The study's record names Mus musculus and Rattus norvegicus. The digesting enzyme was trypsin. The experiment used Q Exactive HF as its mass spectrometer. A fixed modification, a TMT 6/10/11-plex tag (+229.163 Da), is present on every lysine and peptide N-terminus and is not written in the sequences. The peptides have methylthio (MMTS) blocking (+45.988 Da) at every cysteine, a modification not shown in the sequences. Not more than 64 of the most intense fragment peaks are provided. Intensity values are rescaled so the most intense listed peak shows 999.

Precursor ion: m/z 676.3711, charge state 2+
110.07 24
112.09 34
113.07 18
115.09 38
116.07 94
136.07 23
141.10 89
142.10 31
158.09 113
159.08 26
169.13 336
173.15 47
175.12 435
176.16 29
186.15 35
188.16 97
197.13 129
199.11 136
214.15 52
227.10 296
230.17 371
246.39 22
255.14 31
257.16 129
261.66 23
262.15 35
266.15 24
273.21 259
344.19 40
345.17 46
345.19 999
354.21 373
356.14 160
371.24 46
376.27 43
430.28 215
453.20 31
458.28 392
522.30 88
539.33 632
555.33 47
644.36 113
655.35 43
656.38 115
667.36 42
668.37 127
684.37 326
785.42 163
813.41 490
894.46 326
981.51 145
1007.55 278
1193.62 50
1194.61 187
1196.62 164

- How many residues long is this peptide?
  10 residues long.

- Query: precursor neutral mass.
  Neutral mass = 2 × (m/z − 1.00728) = 1350.728 Da.

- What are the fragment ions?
    175.12 y1
  371.24 y3
  539.33 y5
  668.37 y6
  894.46 y8
  1007.55 y9
  345.19 b1
  458.28 b2
  555.33 b3
  684.37 b4
  813.41 b5
  981.51 b7
  158.09 y1-NH3
  257.16 y2-NH3
  354.21 y3-NH3
  522.30 y5-NH3
  430.28 a2
  656.38 a4
  785.42 a5
  667.36 precursor-H2O^2
  169.13 int(PV-CO)
  197.13 int(PV)
  199.11 int(PE-CO)
  227.10 int(PE)
  266.15 int(PAP)
  356.14 int(PEE)
  453.20 int(PEEP)
  112.09 imm(R-NH3)
  230.17 cleaved tag

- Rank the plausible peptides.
  DLPEEPAPVR [almost certain, 99%]

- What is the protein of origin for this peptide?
  Leucine-rich PPR motif-containing protein, mitochondrial (Lrpprc, Q5SGE0, Rattus norvegicus), residues 67 to 76.

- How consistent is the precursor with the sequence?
  Computed m/z 676.3746, giving -5.2 ppm error.